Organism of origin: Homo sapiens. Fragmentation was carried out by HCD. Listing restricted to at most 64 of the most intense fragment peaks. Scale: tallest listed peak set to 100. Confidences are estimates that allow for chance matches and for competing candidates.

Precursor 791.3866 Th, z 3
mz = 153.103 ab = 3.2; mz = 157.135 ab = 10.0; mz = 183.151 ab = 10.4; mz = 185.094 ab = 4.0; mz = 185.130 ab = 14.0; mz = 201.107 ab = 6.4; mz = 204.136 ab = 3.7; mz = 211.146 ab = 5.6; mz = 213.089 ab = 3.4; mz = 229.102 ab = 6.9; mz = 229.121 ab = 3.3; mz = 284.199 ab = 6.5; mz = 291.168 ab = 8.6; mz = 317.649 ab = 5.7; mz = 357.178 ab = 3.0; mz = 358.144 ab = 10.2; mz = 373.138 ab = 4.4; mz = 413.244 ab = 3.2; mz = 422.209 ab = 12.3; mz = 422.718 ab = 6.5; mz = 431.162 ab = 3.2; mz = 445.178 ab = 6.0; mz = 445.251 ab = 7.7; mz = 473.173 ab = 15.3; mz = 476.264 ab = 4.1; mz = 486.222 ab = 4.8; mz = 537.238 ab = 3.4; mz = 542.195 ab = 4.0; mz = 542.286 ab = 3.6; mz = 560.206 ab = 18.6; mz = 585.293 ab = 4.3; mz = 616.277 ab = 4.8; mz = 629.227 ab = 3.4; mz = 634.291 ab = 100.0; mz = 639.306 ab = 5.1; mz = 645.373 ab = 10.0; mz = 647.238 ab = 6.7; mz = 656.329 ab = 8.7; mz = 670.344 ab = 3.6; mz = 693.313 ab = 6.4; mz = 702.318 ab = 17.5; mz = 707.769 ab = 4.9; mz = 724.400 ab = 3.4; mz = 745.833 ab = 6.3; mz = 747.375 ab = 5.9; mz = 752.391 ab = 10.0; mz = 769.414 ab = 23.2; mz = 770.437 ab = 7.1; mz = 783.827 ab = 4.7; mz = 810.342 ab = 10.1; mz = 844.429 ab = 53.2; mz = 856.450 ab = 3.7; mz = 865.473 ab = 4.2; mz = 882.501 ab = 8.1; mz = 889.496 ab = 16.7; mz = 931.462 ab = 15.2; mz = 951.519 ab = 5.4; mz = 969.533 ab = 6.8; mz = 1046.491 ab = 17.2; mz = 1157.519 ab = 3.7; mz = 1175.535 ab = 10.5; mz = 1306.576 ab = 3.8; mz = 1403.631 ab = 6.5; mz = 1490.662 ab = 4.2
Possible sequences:
1. ALVEENIISPMEDSPIPDMSGK (confidence 99%)
Modified residues: none
Calculated mass: 2371.1287 Da
Error: +3.9 ppm
Stretches of unproven order: A1-L2, G21-K22
Assigned peaks:
ion	m/z
y2+	204.136
y3+	291.168
y4+	422.209
y5+	537.238
y6+	634.291
y6++	317.649
y7+	747.375
y8+	844.429
y8++	422.718
y9+	931.462
y10+	1046.491
y11+	1175.535
y12+	1306.576
y13+	1403.631
y13++	702.318
y14+	1490.662
y14++	745.833
b2+	185.130
b3+	284.199
b4+	413.244
b5+	542.286
b6+	656.329
b7+	769.414
b8+	882.501
b9+	969.533
y6-H2O+	616.277
y11-H2O+	1157.519
y13-H2O++	693.313
b6-NH3+	639.306
b7-NH3+	752.391
b8-NH3+	865.473
b9-H2O+	951.519
a2+	157.135
int. PI-CO	183.151
int. SP	185.094
int. PM-CO	201.107
int. PI	211.146
int. PD	213.089
int. PM	229.102
int. VE	229.121
int. ENI	357.178
int. PME	358.144
int. EEN	373.138
int. PDMS	431.162
int. SPME	445.178
int. PMED	473.173
int. EENI	486.222
int. PMEDS	560.206